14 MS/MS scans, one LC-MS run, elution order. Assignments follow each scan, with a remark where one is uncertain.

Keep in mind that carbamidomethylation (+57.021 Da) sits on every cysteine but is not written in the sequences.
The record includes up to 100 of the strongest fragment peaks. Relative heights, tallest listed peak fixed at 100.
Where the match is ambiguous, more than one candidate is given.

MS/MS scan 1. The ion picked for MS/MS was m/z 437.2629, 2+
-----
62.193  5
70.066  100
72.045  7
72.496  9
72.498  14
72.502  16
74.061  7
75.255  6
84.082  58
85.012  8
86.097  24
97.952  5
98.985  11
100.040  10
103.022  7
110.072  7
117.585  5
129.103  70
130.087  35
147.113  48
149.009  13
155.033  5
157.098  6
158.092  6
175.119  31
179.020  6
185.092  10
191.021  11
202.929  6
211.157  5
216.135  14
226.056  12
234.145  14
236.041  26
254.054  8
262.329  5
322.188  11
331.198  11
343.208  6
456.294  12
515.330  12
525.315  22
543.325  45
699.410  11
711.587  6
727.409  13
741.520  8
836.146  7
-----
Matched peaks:
m/z 70.066: P immonium
m/z 84.082: K-NH3 immonium
m/z 86.097: L/I immonium
m/z 129.103: y1-H2O
m/z 130.087: y1-NH3
m/z 147.113: y1
m/z 157.098: internal-SP-CO
m/z 185.092: internal-SP
m/z 216.135: y2-H2O
m/z 234.145: y2
m/z 331.198: y3
m/z 343.208: b3
m/z 456.294: b4
m/z 515.330: a5
m/z 525.315: b5-H2O
m/z 543.325: b5
m/z 699.410: y7-H2O
m/z 727.409: b7
Proposed sequence: RVSISPSK (confidence 90%)
Calculated mass: 872.5080 Da; Intensity explained: 64%

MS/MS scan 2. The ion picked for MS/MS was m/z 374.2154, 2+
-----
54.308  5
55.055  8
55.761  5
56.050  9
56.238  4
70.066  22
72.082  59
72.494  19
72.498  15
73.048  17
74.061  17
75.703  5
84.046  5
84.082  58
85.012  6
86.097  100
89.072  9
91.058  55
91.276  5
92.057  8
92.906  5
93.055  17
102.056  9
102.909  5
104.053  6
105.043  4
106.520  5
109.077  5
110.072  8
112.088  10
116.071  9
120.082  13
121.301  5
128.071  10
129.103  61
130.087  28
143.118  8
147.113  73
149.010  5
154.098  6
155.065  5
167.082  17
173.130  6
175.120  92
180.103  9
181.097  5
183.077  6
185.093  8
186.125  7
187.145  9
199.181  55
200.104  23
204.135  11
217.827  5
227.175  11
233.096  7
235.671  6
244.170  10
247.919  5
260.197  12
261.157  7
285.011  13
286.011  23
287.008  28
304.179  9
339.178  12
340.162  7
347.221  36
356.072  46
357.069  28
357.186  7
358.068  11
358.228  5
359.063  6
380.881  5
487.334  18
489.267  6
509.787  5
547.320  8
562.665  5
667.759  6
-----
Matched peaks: no ion series assigned
Proposed sequence: unassigned

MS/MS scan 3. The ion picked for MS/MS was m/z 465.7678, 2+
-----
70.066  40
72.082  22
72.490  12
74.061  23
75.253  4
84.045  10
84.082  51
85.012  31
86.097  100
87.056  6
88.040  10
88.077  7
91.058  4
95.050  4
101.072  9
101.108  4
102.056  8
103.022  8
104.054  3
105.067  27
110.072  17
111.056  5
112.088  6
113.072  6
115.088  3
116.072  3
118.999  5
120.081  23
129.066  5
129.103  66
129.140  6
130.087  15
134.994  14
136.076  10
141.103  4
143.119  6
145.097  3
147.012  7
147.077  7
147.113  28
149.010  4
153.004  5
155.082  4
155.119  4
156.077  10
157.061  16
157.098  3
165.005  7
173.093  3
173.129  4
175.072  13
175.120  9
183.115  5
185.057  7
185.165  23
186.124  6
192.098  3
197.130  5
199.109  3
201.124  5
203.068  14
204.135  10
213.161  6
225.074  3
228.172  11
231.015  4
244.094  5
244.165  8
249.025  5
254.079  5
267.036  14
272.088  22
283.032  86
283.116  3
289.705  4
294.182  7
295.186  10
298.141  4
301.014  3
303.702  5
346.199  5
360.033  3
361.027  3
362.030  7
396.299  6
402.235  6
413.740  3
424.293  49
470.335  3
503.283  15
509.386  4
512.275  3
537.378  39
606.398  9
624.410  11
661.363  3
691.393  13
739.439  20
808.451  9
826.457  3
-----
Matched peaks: no ion series assigned
Proposed sequence: no reliable match

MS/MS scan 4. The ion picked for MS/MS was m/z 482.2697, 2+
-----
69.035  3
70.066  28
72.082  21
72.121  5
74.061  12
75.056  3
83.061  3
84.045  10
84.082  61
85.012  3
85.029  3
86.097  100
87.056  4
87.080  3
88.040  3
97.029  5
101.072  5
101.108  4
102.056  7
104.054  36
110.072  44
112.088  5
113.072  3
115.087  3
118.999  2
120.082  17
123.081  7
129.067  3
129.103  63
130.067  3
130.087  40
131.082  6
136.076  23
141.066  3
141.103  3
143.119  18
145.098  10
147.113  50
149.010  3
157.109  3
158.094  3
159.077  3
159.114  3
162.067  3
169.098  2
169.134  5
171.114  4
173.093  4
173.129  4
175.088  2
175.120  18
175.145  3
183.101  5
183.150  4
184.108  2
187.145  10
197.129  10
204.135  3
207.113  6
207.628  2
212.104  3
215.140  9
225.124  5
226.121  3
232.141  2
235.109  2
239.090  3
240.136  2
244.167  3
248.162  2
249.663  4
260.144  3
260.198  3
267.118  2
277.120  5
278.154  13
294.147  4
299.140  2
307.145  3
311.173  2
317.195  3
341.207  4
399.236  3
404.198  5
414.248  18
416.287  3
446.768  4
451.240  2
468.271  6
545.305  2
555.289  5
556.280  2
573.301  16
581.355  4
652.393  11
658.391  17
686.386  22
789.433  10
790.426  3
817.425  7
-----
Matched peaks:
m/z 84.045: E-H2O immonium
m/z 84.082: K-NH3 immonium
m/z 86.097: L/I immonium
m/z 101.108: K immonium
m/z 102.056: E immonium
m/z 104.054: M immonium
m/z 112.088: R-NH3 immonium
m/z 129.103: y1-H2O
m/z 130.087: y1-NH3
m/z 147.113: y1
m/z 260.144: y2-H2O
m/z 278.154: y2
m/z 399.236: b3
m/z 545.305: a5
m/z 555.289: b5-H2O
m/z 556.280: b5-NH3
m/z 573.301: b5
m/z 658.391: a6
m/z 686.386: b6
m/z 789.433: a7
m/z 817.425: b7
Proposed sequence: RIESSLMK (confidence 45%)

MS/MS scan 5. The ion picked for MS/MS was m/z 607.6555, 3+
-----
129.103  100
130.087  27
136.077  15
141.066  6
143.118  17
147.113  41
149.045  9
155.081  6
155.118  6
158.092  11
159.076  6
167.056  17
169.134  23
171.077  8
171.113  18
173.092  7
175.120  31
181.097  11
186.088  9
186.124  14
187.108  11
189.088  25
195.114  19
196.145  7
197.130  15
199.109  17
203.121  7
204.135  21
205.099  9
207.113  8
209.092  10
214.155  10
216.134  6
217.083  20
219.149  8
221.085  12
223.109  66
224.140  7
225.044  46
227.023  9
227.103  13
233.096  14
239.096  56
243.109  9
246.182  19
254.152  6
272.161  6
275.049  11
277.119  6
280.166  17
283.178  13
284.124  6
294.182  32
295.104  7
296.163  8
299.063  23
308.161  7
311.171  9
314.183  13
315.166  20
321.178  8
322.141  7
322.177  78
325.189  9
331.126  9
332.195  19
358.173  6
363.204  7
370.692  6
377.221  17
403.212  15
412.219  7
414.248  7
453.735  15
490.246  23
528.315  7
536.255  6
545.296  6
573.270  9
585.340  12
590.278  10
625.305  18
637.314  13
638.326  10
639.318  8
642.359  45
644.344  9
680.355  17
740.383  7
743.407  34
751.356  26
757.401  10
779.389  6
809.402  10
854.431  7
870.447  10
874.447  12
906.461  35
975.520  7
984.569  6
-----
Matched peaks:
m/z 129.103: y1-H2O
m/z 130.087: y1-NH3
m/z 143.118: a2
m/z 147.113: y1
m/z 171.113: b2
m/z 246.182: y2
m/z 254.152: b3-H2O
m/z 272.161: b3
m/z 311.171: b4-H2O
m/z 453.735: y8(2+)
m/z 779.389: b15-H2O(2+)
m/z 809.402: y7
m/z 854.431: y16(2+)
m/z 906.461: y8
Proposed sequence: IGTGKNDKTPEGTFEVK (confidence 90%)
Calculated mass: 1819.9316 Da; Intensity explained: 20%; Protein's organism: Kuenenia stuttgartiensis

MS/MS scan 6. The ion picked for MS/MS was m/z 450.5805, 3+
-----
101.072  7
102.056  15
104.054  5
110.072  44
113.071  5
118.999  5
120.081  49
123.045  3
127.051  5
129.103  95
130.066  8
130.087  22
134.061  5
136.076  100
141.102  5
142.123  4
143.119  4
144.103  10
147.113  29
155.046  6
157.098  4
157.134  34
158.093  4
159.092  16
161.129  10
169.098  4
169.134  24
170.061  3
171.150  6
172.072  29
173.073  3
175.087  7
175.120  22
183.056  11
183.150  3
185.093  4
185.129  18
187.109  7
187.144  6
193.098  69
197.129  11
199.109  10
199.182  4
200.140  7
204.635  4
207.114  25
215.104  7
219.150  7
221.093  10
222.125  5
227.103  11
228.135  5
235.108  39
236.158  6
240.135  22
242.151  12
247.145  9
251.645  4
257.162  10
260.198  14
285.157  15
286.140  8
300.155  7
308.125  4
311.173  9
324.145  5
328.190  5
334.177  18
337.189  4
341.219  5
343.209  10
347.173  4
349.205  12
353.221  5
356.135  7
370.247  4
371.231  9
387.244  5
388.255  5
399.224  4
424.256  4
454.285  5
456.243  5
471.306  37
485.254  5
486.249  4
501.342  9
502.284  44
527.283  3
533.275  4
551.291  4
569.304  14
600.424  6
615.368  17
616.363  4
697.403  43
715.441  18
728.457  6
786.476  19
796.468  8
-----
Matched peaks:
m/z 102.056: E immonium
m/z 120.081: F immonium
m/z 129.103: y1-H2O
m/z 130.087: y1-NH3
m/z 136.076: Y immonium
m/z 147.113: y1
m/z 193.098: a2
m/z 221.093: b2
m/z 236.158: y4(2+)
m/z 308.125: b3
m/z 334.177: internal-SFV
m/z 349.205: y6(2+)
m/z 471.306: y4
m/z 697.403: y6
m/z 796.468: y7
Proposed sequence: GYSFVVPEPARK (confidence 70%)

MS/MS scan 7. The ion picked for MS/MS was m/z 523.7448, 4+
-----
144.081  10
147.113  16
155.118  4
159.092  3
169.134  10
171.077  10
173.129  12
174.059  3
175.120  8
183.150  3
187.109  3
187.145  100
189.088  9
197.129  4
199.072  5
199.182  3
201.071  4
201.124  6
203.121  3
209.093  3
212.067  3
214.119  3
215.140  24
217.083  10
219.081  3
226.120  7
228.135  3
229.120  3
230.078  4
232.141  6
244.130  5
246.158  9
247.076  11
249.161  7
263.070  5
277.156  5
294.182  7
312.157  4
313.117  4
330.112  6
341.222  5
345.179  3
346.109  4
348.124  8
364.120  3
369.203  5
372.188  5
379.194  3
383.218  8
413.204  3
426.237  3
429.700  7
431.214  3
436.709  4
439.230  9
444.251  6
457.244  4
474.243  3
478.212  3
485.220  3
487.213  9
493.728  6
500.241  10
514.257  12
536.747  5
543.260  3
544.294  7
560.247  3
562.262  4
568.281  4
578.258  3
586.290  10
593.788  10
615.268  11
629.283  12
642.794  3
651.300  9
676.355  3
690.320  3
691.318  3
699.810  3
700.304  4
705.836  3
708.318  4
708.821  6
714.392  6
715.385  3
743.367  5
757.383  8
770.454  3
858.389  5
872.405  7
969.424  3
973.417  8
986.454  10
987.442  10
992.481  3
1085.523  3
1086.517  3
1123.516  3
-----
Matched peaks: no ion series assigned
Proposed sequence: unidentified

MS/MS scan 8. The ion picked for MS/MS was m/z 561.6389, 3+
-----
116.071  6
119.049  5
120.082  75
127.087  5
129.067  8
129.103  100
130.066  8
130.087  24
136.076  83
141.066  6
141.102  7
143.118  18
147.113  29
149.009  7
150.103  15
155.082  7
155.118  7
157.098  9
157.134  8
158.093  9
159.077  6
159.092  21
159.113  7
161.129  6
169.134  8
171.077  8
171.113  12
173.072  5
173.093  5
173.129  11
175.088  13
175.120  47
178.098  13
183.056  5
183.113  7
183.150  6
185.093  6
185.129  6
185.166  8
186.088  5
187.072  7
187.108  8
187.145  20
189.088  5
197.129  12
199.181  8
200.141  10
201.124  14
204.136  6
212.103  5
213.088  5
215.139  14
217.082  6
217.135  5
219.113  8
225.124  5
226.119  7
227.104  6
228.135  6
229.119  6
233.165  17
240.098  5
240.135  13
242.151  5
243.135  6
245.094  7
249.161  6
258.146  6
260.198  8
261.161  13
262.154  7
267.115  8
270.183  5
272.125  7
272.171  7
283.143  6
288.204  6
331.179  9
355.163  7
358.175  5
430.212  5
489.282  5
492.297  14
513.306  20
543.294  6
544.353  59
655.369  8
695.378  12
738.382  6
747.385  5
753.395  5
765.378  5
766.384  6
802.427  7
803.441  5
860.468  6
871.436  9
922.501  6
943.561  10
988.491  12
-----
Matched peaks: no ion series assigned
Proposed sequence: none found

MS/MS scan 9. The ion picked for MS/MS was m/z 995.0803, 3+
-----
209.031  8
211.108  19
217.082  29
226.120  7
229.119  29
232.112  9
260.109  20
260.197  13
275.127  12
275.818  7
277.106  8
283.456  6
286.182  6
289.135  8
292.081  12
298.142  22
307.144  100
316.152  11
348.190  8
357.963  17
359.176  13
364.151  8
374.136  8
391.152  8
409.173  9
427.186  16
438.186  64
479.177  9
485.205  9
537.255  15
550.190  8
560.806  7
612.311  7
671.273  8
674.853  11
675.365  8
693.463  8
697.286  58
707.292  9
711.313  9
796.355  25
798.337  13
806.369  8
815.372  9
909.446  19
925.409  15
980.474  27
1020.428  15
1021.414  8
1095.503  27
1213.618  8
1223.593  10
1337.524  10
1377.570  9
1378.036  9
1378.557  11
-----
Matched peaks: no ion series assigned
Proposed sequence: unknown

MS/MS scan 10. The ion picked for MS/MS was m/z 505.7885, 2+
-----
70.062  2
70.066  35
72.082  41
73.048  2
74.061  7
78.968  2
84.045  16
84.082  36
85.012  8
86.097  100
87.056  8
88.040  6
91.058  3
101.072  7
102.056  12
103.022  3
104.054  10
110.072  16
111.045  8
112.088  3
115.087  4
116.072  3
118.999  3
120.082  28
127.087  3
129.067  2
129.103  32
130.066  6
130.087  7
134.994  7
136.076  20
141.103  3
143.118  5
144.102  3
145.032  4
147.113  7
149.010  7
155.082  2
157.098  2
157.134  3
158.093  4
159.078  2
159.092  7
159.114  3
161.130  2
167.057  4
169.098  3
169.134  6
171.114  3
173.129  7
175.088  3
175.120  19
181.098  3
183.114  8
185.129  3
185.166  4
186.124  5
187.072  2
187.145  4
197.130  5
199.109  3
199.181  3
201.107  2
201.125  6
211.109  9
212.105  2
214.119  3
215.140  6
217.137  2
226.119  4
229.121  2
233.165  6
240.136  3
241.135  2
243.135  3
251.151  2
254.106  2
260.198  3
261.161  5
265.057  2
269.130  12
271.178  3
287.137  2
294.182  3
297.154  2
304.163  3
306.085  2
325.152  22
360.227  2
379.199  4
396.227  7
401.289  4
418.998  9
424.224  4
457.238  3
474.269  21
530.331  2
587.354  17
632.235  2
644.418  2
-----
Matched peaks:
m/z 72.082: V immonium
m/z 84.045: a1
m/z 86.097: L/I immonium
m/z 87.056: N immonium
m/z 101.072: Q immonium
m/z 102.056: E immonium
m/z 112.088: R-NH3 immonium
m/z 158.093: y1-NH3
m/z 175.120: y1
m/z 183.114: a2
m/z 211.109: b2
m/z 287.137: y2-NH3
m/z 294.182: y5(2+)
m/z 297.154: a3
m/z 304.163: y2
m/z 325.152: b3
m/z 396.227: a4
m/z 424.224: b4
m/z 457.238: y4-NH3
m/z 474.269: y4
m/z 587.354: y5
Proposed sequence: [Gln->pyro-Glu]-QVNVIGLER (confidence 65%)

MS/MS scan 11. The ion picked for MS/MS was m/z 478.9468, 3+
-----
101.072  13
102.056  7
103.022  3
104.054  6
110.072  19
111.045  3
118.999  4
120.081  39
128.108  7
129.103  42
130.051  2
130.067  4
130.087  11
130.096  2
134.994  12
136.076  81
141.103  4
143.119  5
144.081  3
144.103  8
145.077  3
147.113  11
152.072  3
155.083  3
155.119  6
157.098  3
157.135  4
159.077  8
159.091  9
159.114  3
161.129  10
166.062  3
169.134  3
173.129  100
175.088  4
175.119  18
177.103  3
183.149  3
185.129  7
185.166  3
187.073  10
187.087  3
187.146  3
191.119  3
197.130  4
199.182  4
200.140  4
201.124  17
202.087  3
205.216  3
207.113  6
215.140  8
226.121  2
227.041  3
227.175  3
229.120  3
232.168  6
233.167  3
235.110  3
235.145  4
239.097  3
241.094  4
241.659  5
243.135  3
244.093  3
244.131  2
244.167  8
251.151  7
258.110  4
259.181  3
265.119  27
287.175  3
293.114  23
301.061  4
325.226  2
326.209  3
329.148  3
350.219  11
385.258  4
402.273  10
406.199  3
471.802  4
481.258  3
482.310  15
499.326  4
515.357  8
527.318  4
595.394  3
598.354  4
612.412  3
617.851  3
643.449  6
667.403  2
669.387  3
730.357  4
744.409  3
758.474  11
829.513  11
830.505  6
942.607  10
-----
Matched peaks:
m/z 104.054: M immonium
m/z 110.072: H immonium
m/z 136.076: Y immonium
m/z 175.119: y1
m/z 241.659: y4(2+)
m/z 251.151: b2
m/z 350.219: b3
m/z 385.258: y3
m/z 481.258: b4
m/z 482.310: y4
m/z 595.394: y5
Proposed sequence: IHVMPVYLPPLR (confidence 35%)

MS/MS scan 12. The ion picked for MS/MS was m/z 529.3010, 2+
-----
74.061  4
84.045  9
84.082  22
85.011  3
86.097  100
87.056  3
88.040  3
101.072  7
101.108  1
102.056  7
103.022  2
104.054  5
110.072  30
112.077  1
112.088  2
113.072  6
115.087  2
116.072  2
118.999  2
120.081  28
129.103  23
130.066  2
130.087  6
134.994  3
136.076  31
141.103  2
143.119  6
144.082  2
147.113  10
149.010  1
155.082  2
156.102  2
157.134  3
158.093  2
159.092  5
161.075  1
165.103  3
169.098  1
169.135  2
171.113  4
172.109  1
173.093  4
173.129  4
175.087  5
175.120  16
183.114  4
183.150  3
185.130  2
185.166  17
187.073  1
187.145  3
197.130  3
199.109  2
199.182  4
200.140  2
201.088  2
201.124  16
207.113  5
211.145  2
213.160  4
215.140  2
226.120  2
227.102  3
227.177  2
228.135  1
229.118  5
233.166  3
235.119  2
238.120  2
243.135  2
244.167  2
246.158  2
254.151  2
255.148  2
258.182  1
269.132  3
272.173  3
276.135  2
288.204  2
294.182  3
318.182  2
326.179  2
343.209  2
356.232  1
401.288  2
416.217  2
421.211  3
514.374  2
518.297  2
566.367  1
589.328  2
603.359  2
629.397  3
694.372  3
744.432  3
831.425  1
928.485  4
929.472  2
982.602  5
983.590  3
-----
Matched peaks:
m/z 84.045: E-H2O immonium
m/z 86.097: L/I immonium
m/z 88.040: D immonium
m/z 102.056: a1
m/z 112.088: R-NH3 immonium
m/z 158.093: y1-NH3
m/z 173.093: a2
m/z 175.120: y1
m/z 201.088: b2
m/z 288.204: y2
m/z 401.288: y3
m/z 514.374: y4
m/z 629.397: y5
m/z 744.432: y6
Proposed sequence: EALDDILLR (confidence 90%)
Calculated mass: 1056.5815 Da; Intensity explained: 29%; Protein's organism: Kuenenia stuttgartiensis

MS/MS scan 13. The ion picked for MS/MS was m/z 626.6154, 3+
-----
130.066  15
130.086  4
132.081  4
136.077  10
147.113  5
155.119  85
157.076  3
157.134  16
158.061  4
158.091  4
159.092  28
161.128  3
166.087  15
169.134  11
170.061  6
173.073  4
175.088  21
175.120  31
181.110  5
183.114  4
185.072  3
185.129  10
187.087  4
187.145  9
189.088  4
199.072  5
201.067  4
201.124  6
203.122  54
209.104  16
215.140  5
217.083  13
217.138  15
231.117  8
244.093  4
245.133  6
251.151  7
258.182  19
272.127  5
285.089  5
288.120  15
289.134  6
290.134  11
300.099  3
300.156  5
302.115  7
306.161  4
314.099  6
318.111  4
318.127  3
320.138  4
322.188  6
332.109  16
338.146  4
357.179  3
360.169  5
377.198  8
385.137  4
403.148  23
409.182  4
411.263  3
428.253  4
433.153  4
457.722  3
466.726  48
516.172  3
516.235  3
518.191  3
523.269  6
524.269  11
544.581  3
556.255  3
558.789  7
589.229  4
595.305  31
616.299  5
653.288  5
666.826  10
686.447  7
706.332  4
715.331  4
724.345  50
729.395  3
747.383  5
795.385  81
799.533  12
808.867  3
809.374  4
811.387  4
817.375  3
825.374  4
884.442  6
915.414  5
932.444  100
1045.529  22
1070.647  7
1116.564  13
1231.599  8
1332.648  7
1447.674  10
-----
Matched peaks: no ion series assigned
Proposed sequence: not identified

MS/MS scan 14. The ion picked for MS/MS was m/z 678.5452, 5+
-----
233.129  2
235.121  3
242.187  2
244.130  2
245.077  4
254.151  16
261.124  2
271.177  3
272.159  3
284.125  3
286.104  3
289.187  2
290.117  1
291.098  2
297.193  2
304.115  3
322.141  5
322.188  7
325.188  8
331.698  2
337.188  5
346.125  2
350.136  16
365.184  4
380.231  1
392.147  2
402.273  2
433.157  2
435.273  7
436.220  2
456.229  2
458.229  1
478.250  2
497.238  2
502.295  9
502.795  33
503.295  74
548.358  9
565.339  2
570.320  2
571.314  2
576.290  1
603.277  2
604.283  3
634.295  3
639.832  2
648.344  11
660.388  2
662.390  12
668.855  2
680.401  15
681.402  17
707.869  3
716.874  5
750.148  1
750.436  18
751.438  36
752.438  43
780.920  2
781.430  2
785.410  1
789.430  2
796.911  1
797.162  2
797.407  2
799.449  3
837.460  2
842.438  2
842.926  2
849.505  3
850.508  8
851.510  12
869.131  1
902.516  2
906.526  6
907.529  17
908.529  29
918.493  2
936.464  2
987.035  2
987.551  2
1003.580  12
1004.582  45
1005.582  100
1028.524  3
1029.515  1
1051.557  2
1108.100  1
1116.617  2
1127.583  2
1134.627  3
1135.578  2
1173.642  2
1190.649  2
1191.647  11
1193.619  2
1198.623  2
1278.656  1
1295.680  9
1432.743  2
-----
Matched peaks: no ion series assigned
Proposed sequence: no confident match

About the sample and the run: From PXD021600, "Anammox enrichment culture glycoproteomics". The study covers Candidatus Kuenenia stuttgartensis and Candidatus Brocadia sapporoensis. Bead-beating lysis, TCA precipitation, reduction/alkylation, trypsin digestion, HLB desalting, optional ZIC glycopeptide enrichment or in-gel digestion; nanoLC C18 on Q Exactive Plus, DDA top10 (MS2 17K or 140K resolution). Cleaved with trypsin. The fragmentation method was HCD.